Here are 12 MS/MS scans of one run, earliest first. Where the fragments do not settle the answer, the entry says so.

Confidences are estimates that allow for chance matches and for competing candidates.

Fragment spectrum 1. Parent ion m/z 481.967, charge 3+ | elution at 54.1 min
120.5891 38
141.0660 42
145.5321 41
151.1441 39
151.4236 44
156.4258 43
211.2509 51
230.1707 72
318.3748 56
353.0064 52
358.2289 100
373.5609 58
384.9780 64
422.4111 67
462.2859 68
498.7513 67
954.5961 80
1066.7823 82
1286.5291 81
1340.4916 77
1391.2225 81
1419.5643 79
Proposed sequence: none found
Precursor neutral mass: 1442.879 Da

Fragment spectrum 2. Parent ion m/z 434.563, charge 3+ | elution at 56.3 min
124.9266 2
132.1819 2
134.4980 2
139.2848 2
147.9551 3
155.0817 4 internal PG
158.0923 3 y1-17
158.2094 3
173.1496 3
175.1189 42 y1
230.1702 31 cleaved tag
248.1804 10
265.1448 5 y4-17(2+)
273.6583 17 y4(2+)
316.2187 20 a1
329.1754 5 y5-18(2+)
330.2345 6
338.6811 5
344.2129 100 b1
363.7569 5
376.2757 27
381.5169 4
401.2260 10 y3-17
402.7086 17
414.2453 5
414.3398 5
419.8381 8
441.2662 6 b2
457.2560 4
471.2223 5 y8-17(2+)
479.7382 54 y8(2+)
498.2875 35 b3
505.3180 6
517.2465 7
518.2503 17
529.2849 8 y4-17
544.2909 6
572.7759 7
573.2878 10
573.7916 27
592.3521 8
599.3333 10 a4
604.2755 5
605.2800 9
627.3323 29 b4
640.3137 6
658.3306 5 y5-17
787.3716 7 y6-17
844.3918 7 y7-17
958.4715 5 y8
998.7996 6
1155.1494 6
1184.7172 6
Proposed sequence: [TMT6plex]-NPGEEQSRR
Assignment confidence: good, 85%
Not ruled out: n/a
Calculated monoisotopic mass: 1300.6687 Da | From protein: Corepressor interacting with RBPJ 1 (CIR1, Q86X95) | Precursor neutral mass: 1300.667 Da

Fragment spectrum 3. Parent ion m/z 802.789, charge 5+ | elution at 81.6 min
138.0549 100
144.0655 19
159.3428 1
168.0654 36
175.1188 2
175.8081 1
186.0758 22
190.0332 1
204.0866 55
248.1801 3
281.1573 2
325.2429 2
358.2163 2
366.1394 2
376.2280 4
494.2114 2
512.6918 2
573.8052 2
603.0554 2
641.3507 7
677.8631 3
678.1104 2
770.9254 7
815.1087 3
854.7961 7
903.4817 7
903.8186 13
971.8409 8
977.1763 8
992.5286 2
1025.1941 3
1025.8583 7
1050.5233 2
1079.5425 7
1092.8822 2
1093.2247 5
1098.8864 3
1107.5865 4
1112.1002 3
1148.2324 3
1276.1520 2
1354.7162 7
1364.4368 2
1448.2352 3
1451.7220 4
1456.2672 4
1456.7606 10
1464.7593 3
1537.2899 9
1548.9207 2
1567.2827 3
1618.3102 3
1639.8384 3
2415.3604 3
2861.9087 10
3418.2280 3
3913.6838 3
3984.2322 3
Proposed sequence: unassigned
Precursor neutral mass: 4008.909 Da

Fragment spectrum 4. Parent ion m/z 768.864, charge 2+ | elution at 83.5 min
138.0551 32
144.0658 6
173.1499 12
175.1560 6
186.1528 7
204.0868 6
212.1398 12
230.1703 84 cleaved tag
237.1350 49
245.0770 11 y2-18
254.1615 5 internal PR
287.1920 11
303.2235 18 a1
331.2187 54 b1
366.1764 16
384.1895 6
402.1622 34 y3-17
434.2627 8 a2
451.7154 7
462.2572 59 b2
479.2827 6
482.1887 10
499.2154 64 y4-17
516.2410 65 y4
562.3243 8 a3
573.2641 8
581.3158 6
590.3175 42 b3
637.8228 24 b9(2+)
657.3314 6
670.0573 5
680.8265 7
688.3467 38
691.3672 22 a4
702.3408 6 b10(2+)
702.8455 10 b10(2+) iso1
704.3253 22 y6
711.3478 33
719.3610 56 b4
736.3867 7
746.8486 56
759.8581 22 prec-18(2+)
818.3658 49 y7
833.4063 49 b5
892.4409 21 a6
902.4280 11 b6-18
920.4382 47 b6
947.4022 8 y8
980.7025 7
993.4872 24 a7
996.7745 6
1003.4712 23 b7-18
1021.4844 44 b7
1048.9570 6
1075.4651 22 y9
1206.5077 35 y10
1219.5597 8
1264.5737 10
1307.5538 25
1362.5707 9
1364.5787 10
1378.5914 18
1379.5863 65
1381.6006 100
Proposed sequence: [TMT6plex]-TMQENSTPRED
Assignment confidence: firm, 99%
Not ruled out: n/a
Calculated monoisotopic mass: 1535.7089 Da | From protein: Complement C1s subcomponent (C1S, P09871) | Precursor neutral mass: 1535.713 Da

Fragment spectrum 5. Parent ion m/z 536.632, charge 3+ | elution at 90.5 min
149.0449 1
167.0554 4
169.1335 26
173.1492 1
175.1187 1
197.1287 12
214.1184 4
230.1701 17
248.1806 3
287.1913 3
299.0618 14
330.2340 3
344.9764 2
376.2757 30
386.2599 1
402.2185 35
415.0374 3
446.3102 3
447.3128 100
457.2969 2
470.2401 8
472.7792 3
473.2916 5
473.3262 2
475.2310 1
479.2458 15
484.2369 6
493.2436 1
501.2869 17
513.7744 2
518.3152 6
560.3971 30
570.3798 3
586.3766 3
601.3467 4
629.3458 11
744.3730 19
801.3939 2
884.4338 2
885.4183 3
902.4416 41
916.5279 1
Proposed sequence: none found
Precursor neutral mass: 1606.874 Da

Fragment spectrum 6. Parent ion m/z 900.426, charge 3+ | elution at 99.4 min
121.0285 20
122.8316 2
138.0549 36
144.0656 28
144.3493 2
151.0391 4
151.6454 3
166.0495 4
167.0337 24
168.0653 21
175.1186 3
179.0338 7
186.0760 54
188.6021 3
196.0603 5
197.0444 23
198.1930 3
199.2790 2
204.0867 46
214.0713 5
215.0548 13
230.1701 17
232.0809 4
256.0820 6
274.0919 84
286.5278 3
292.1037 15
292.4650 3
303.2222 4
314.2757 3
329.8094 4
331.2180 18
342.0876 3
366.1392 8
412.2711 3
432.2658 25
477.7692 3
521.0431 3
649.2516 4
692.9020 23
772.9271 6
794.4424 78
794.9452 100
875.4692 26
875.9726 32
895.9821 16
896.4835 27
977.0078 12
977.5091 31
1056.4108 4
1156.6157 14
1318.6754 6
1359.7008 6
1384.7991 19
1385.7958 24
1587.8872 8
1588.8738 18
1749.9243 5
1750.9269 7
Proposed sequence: not identified
Precursor neutral mass: 2698.256 Da

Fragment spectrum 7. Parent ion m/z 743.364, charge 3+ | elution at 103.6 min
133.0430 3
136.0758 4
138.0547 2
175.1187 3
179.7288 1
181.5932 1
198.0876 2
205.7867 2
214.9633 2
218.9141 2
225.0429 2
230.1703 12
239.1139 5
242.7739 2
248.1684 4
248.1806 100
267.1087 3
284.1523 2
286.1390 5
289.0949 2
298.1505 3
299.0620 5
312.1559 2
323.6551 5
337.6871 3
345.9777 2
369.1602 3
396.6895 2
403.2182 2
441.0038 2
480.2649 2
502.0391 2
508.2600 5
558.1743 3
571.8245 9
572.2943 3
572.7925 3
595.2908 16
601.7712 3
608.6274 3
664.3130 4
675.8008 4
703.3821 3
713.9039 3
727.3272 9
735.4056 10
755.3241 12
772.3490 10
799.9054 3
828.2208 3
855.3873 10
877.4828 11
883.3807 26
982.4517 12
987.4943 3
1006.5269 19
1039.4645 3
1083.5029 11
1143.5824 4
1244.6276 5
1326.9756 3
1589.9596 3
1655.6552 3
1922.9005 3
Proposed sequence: not identified
Precursor neutral mass: 2227.070 Da

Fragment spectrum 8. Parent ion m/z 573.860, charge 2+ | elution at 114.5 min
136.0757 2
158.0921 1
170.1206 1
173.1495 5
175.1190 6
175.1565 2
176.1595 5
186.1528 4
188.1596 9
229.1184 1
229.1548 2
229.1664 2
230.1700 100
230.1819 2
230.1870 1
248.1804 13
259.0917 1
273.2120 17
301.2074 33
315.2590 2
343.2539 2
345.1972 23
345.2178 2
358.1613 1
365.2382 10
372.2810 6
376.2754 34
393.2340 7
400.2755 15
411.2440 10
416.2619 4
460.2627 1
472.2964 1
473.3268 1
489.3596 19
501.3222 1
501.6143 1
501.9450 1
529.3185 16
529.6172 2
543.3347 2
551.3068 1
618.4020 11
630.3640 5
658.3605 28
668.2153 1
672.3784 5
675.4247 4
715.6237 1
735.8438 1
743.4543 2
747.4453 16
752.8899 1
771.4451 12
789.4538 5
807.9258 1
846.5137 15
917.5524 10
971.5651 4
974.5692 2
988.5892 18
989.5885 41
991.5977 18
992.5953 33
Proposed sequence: unknown
Precursor neutral mass: 1145.705 Da

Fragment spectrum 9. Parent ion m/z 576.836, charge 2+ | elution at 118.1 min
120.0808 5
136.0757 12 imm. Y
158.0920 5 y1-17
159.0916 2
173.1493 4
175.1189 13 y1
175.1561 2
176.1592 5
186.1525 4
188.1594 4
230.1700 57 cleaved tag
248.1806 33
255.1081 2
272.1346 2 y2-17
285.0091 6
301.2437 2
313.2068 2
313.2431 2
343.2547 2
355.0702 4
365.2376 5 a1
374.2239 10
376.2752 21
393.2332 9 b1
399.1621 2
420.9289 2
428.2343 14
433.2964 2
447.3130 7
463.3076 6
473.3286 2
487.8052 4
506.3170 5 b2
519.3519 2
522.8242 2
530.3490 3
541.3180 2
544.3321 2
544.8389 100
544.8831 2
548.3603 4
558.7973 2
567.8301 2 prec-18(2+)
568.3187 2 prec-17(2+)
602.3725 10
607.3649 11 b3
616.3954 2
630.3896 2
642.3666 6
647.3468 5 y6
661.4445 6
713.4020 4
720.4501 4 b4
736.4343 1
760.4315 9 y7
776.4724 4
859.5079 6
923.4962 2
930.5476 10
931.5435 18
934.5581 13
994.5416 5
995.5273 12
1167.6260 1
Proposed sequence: [TMT6plex]-YITISGNR
Assignment confidence: tentative, 60%
Not ruled out: n/a
Precursor neutral mass: 1151.657 Da

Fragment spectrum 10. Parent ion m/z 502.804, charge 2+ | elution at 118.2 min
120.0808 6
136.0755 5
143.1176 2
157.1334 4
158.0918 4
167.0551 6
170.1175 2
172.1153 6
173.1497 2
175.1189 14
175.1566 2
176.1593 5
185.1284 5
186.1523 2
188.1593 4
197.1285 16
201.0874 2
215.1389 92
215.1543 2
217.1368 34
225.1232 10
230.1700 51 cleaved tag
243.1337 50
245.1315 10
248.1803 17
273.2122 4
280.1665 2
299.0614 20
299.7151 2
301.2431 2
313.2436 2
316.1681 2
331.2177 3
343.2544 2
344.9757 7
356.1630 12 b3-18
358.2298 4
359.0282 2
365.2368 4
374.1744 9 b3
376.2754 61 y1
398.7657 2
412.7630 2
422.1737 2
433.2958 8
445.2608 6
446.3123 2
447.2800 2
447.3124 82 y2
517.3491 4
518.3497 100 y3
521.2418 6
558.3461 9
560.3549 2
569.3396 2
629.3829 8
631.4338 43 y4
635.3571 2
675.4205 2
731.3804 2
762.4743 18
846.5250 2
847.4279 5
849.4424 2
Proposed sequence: [Acetyl]-MLSLAAK[TMT6plex]
Assignment confidence: tentative, 40%
Not ruled out: n/a
Precursor neutral mass: 1003.593 Da

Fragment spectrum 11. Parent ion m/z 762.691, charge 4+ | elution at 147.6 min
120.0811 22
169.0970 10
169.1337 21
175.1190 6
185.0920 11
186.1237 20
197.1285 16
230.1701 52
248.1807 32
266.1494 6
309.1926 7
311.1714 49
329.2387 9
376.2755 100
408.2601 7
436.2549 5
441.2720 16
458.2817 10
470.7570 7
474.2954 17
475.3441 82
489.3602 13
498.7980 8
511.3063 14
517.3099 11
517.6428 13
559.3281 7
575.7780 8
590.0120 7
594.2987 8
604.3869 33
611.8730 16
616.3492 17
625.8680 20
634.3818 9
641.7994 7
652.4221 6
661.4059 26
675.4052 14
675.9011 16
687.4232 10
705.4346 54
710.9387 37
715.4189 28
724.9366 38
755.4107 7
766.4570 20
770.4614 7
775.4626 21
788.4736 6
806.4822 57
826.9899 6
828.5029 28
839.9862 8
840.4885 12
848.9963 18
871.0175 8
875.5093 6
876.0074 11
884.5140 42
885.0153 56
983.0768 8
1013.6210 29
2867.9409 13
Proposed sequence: unknown
Precursor neutral mass: 3046.735 Da

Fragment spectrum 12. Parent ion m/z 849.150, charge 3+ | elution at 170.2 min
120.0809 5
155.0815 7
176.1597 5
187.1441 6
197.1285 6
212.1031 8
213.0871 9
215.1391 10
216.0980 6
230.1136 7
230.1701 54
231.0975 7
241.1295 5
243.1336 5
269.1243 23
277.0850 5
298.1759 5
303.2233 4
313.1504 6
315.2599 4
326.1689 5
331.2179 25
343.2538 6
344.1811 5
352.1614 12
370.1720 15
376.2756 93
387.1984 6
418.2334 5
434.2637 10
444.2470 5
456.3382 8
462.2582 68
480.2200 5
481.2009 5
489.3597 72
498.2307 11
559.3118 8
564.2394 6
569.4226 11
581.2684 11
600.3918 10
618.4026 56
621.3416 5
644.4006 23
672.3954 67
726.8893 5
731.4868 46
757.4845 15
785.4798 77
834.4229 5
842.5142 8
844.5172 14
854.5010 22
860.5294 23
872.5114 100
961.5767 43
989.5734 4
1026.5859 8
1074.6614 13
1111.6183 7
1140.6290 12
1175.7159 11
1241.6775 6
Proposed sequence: unidentified
Precursor neutral mass: 2544.428 Da

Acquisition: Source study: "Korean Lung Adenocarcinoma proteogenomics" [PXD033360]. Sample from Homo sapiens. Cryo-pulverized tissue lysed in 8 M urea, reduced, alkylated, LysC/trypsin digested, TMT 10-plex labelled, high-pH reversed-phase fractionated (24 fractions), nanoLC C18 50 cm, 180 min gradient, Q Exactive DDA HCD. Experimental condition: material: lung tissue; clinical group: never-smoker lung adenocarcinoma without EGFR or ALK alteration; extract: tryptic peptides, high-pH reversed-phase fraction, global proteome; fraction: 9. The digesting enzyme was trypsin. Mass spectrometer: Q Exactive. Fragmentation method: HCD.